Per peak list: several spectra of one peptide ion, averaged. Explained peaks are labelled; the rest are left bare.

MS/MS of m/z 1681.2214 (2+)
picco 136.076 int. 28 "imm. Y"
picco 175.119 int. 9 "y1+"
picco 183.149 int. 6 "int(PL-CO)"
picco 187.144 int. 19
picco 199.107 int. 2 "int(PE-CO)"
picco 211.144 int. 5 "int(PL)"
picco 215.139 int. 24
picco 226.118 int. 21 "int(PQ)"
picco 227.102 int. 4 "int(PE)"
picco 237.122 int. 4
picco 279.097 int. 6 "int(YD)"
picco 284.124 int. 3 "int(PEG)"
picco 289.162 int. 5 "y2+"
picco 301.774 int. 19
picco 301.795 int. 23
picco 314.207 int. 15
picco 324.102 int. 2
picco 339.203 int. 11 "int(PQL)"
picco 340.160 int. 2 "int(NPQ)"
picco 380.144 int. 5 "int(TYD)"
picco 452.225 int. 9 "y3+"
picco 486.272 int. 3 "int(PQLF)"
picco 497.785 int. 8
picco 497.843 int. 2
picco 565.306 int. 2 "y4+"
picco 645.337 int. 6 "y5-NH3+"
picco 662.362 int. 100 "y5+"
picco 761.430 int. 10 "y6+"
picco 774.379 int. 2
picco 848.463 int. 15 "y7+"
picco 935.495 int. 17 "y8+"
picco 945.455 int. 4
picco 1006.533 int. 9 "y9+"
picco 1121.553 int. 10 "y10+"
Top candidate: C[+57.0215]SEGSPEGFNPQLFTSGT[+79.9663]TYDASSVPLYNR (speculative); else C[+57.0215]SEGSPEGFNPQLFTSGTT[+79.9663]YDASSVPLYNR (speculative); else C[+57.0215]SEGS[+79.9663]PEGFNPQLFTSGTTYDASSVPLYNR (speculative); else C[+57.0215]SEGSPEGFNPQLFTS[+79.9663]GTTYDASSVPLYNR (speculative)
The peaks do not settle the modification site.

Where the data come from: Organism of origin: Escherichia coli. Fragmentation type: HCD.